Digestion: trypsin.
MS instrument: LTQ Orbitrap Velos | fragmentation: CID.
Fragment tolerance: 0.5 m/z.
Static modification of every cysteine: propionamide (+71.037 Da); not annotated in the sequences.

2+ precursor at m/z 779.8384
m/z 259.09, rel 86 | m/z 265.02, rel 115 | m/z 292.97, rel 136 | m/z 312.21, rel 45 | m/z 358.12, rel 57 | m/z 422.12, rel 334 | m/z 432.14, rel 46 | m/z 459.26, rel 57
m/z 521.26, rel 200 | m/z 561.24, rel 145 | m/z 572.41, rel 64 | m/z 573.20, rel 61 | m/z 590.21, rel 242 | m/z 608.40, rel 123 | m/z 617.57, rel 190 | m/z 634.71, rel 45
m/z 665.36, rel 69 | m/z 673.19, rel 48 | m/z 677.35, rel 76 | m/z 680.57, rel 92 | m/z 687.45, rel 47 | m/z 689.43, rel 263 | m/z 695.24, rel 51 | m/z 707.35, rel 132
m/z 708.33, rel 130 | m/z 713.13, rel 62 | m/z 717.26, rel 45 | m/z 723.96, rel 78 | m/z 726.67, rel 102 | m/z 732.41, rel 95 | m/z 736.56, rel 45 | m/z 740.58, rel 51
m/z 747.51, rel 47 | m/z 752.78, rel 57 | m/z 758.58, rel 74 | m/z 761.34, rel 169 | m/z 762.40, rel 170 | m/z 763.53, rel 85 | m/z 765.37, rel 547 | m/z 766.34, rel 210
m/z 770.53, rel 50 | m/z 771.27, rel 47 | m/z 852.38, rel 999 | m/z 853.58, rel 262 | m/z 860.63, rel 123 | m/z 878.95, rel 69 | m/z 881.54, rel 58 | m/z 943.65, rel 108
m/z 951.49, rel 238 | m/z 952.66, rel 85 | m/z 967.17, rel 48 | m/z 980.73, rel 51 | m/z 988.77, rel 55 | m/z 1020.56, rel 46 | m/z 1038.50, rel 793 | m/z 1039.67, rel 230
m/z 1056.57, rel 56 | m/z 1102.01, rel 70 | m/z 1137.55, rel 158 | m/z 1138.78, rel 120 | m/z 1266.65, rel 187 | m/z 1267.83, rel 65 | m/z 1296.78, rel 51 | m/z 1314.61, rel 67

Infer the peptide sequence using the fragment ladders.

In neutral form, the 2+ precursor at m/z 779.8384 has a mass of 1557.662 Da.

The y series is read from the C-terminus and starts from water plus a proton (19.018):
y(n) 432.14: +413.12 = a gap (residues unknown)
y(n) 561.24: +129.10 = E
y(n) 708.33: +147.09 = F
y(n) 765.37: +57.04 = G
y(n) 852.38: +87.01 = S
y(n) 951.49: +99.11 = V
y(n) 1038.50: +87.01 = S
y(n) 1137.55: +99.05 = V
y(n) 1266.65: +129.10 = E
From the final y ion to the full peptide (MH+): 292.02 = a gap, perhaps E + Y

b ions in order from the N-terminus, measured from a proton (1.007):
b(n) 422.12: +421.11 = a gap (residues unknown)
b(n) 521.26: +99.14 = V
b(n) 608.40: +87.14 = S
b(n) 707.35: +98.95 = V

Sequence with mass gaps: [gap 292.02]EVSVSGFE[gap 413.12].

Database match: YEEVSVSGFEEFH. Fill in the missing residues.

YE accounts for the 292.02 gap (calc. 292.106).
EFH accounts for the 413.12 gap (calc. 413.170).
Its calculated mass is 1557.662 Da, and the precursor gives 1557.662.

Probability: 0.99
Interpreted peaks: 265.02: a2+ | 422.12: b3+ | 432.14: y3+ | 521.26: b4+ | 561.24: y4+ | 590.21: b5-H2O+ | 608.40: b5+ | 689.43: b6-H2O+ or y12-H2O++ | 707.35: b6+ | 708.33: y5+ | 765.37: y6+ | 766.34: y6+ iso1 | 852.38: y7+ | 951.49: y8+ | 952.66: y8+ iso1 | 1020.56: y9-H2O+ | 1038.50: y9+ | 1039.67: y9+ iso1 | 1137.55: y10+ | 1266.65: y11+ | 1267.83: y11+ iso1